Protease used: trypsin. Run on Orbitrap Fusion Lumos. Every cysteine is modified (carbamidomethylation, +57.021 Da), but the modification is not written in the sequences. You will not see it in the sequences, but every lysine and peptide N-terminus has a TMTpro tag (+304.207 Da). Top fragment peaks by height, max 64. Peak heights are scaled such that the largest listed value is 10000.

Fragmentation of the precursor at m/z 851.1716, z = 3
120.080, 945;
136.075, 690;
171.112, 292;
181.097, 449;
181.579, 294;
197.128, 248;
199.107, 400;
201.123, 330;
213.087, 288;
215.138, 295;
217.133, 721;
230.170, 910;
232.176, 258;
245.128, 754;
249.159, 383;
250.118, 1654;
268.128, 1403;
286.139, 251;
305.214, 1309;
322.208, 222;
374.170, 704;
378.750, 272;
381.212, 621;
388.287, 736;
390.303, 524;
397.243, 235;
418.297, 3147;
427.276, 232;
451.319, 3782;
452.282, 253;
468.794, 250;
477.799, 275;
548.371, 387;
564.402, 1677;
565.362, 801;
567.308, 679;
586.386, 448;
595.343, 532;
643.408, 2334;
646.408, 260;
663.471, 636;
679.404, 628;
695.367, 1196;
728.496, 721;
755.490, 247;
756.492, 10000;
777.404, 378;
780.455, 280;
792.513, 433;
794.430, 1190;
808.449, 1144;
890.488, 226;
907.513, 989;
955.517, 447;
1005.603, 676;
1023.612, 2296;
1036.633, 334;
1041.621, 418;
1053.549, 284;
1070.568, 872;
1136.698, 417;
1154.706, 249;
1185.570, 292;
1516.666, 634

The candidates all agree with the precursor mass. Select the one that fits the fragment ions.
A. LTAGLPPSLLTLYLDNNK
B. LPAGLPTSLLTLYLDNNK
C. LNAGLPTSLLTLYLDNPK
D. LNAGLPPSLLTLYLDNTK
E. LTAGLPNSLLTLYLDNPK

B, which is LPAGLPTSLLTLYLDNNK. Number of matched b and y ions: 9 for A, 12 for B, 3 for C, 2 for D and 3 for E.

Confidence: 0.99
Assignments: 756.49 (b5) | 451.32 (y1) | 418.30 (b1) | 643.41 (b4) | 1023.61 (b8-H2O) | 268.13 (int. PTS-H2O) | 305.21 (tag ion) | 794.43 (y4) | 907.51 (y5) | 1070.57 (y6) | 565.36 (y2) | 728.50 (a5) | 136.08 (immonium Y) | 679.40 (y3) | 390.30 (a1) | 181.10 (int. PT-H2O) | 586.39 (b3) | 1041.62 (b8) | 1136.70 (b9-H2O) | 199.11 (int. PT) | 777.40 (y4-NH3) | 201.12 (int. SL) | 215.14 (int. LT) | 171.11 (int. GL) | 1053.55 (y6-NH3) | 286.14 (int. PTS) | 1154.71 (b9) | 197.13 (int. LT-H2O) | 890.49 (y5-NH3)